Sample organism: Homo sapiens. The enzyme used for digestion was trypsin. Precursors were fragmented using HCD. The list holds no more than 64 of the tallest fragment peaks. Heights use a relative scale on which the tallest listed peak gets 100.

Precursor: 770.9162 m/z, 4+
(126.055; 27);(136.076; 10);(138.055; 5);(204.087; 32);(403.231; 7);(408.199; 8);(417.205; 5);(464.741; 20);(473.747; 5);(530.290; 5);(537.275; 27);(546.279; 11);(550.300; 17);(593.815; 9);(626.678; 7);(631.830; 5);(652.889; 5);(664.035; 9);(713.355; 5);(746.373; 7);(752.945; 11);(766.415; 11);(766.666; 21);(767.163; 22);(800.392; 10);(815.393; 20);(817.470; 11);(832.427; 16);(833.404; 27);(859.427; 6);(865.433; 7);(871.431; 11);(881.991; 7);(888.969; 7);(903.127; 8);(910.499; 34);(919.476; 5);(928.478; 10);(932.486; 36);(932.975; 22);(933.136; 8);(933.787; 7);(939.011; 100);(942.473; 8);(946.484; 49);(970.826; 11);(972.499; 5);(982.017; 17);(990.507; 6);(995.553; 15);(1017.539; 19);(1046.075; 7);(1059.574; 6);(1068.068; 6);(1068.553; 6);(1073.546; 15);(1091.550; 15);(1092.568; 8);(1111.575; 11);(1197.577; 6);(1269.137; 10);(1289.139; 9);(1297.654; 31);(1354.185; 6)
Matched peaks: 652.889 y11^2 | 752.945 y13^2 | 817.470 y14^2 | 881.991 y15^2 | 910.499 y16^2 | 939.011 y17^2 | 995.553 y18^2 | 664.035 y18^3 | 1046.075 y19^2 | 832.427 b7 | 919.476 b8 | 990.507 b9 | 1091.550 b10 | 546.279 b10^2 | 972.499 b9-H2O | 1073.546 b10-H2O | 537.275 b10-H2O^2 | 593.815 b11-H2O^2 | 766.415 prec-H2O^4 | 766.666 prec-NH3^4 | 136.076 imm. Y
Candidate peptides:
  YGTHFLLSATLGGEESLTIFVDKQKLGR	90%
PTMs: none | Calculated mass: 3079.6342 Da | Precursor mass error: +0.5 ppm | Bond coverage: 10 of 27 | Source protein: BMP/retinoic acid-inducible neural-specific protein 2 (BRINP2, Q9C0B6) | Residues: 142-169 | Taxon: Homo sapiens | Precursor neutral mass: 3079.636 Da | Order taken from the database: Y1-L7, S16-L17, T18-R28